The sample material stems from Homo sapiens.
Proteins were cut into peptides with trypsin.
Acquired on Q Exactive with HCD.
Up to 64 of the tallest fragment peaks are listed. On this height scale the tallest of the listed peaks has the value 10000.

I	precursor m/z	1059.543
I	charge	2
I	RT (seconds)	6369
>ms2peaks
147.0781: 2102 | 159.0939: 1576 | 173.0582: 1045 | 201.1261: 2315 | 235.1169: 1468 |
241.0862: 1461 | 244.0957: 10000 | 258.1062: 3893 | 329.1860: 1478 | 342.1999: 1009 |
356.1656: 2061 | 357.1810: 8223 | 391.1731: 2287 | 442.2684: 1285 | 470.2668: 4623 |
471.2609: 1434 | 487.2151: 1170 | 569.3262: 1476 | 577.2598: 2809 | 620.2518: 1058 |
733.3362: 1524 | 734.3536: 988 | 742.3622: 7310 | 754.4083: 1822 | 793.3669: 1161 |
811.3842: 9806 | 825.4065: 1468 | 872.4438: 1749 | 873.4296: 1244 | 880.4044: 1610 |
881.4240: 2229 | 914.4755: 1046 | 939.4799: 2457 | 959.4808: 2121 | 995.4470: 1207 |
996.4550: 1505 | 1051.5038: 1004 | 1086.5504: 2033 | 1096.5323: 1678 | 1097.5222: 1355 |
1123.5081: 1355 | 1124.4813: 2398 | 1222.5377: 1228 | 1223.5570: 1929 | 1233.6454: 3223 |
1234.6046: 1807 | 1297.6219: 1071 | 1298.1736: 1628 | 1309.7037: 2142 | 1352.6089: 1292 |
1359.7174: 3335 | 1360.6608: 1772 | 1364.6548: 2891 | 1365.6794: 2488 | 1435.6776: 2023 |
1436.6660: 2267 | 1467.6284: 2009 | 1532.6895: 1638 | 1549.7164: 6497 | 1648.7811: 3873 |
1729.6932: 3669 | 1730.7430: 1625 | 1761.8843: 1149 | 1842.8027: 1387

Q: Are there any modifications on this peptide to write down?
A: None.

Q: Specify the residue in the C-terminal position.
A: K, that is, lysine.

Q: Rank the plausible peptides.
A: DGALLVNAMFFKPHWDEK (prob. 0.99)

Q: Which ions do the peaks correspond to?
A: 159.0939 (W immonium) | 173.0582 (b2) | 244.0957 (b3) | 329.1860 (a4) | 357.1810 (b4) | 442.2684 (a5) | 470.2668 (b5) | 569.3262 (b6) | 577.2598 (y4) | 754.4083 (b8) | 793.3669 (y6-H2O) | 811.3842 (y6) | 872.4438 (y14-H2O++) | 939.4799 (y7) | 1086.5504 (y8) | 1364.6548 (y10) | 1435.6776 (y11) | 1532.6895 (y12-NH3) | 1549.7164 (y12) | 1648.7811 (y13) | 1761.8843 (y14)

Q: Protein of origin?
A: Serpin H1 (SERPINH1, P50454), residues 196 to 213.

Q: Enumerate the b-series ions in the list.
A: b2, b3, b4, b5, b6 and b8.

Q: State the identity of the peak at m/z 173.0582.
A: You are looking at b2 at m/z 173.0582, which corresponds to the first 2 residues (DG), charge 1+.